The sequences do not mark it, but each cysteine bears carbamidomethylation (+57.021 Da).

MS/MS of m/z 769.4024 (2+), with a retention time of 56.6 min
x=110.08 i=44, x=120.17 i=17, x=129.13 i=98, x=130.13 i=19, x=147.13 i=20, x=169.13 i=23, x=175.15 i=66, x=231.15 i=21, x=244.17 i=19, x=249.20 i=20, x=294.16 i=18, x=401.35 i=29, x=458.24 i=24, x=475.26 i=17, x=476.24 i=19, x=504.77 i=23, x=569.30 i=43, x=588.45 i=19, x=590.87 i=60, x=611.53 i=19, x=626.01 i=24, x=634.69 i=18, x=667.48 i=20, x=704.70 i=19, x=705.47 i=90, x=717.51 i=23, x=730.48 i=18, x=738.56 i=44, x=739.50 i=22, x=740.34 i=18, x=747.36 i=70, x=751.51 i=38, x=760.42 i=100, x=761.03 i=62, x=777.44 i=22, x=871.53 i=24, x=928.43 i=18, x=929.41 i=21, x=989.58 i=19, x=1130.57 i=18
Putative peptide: ELDRDEIHELIR (almost certain)
Modified residues: none | Molecular formula: C65H108N20O23 | Monoisotopic mass: 1536.7896 Da | Source protein: Uncharacterized protein (SPN3US_0016, G5DEA9) | Taxon: Salmonella phage | Observed mass: 1536.790 Da | Residues whose order the peaks leave open: E1-D3, R4-I7, H8-E9
Ions assigned: immonium H (110.08), y1+ (175.15), y3+ (401.35), b9++ (569.30), y9++ (590.87), b5-H2O+ (611.53), b10++ (626.01), y5+ (667.48), precursor-H2O++ (760.42), b7+ (871.53)

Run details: The sample was taken from Salmonella phage SPN3US. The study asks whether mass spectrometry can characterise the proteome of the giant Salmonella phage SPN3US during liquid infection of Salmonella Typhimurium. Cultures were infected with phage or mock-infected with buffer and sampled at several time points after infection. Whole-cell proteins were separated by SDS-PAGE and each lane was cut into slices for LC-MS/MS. Conditions of this sample: material: cells; medium: M9CA medium with glucose. The proteins were cleaved with trypsin. Analysis was carried out on Orbitrap Fusion Lumos. MS2 resolution: low (0.5 m/z tolerance).